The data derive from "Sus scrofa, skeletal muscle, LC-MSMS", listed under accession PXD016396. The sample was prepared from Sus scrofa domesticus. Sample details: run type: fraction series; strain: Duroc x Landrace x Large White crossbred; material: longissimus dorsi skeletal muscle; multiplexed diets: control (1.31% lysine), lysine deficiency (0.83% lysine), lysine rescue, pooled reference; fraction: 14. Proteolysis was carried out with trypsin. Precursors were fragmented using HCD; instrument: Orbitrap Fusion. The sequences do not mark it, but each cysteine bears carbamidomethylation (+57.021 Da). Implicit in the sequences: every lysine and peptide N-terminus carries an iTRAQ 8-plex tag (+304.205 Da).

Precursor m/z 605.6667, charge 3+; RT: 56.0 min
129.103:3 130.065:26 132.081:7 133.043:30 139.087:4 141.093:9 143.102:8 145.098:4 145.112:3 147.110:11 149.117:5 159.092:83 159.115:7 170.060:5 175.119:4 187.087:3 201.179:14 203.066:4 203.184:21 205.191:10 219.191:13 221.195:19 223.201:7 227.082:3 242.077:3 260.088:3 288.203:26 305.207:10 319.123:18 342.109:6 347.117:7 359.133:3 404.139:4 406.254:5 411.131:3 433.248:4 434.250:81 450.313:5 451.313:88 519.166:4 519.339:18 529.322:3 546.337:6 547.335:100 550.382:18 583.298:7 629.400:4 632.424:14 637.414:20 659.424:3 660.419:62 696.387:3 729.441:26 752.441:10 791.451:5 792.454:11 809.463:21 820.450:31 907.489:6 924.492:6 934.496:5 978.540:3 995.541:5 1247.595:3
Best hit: ELICWGDSVK
Confidence: 99%
Elemental formula: C67[13C]14H131N19[15N]2O23S | Monoisotopic mass: 1813.9858 Da | Mass error: -4.1 ppm | Explained intensity: 67% | Backbone bonds with an ion: 9 of 9 | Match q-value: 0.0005 | Neutral mass: 1813.978 Da | Order not shown by the fragments: none
Fragment annotation: 451.313 is y1, 550.382 is y2, 637.414 is y3, 752.441 is y4, 809.463 is y5, 995.541 is y6, 434.250 is b1, 547.335 is b2, 660.419 is b3, 820.450 is b4, 791.451 is y5-H2O, 529.322 is b2-H2O, 1247.595 is b8-H2O, 406.254 is a1, 519.339 is a2, 632.424 is a3, 792.454 is a4, 203.066 is int DS, 242.077 is int GDS-H2O, 260.088 is int GDS, 319.123 is int CW-CO, 347.117 is int CW, 359.133 is int WGD, 133.043 is imm(C(cam)), 159.092 is imm(W)